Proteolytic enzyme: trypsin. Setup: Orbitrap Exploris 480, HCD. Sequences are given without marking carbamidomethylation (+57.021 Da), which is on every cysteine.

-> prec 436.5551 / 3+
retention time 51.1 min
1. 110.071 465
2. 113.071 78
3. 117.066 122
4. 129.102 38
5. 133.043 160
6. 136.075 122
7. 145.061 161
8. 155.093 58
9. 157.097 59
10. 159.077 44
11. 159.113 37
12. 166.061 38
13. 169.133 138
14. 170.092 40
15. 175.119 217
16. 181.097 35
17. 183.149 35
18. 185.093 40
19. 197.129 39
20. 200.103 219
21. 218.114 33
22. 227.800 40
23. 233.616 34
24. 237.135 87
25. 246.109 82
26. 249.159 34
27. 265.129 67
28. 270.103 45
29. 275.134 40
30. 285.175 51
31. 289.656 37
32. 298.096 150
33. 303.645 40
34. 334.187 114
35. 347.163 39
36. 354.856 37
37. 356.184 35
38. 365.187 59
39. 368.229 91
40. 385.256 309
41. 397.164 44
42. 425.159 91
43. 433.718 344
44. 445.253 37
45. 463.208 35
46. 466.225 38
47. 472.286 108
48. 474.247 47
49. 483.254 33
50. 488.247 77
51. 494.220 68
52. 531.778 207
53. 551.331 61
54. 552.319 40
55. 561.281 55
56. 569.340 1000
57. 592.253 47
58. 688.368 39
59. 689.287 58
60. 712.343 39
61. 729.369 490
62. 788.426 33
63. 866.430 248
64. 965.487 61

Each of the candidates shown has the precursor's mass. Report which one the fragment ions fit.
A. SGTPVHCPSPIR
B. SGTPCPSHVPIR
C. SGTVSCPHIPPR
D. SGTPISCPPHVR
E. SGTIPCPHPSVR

Answer: A, SGTPVHCPSPIR.

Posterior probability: 99%
Fragment ions: y5 (569.340), y6 (729.369), H immonium (110.071), y7^2 (433.718), y3 (385.256), y7 (866.430), y1 (175.119), y9^2 (531.778), b2 (145.061), C(cam) immonium (133.043), int. HC (298.096), int. PV-28 (169.133), a2 (117.066), int. PVH (334.187), y4 (472.286), y3-17 (368.229), int. VH (237.135), b3 (246.109), int. PVHC (494.220), y5-18 (551.331), int. PS-28 (157.097), y6^2 (365.187), b6-18 (561.281), y5^2 (285.175), y8-18^2 (474.247), int. HC-28 (270.103), int. VHC (397.164), int. GT (159.077), int. PS (185.093), y5-17 (552.319), int. PV (197.129), y6-17 (712.343), y9^3 (354.856), y6-18^2 (356.184), y8^2 (483.254), a3 (218.114)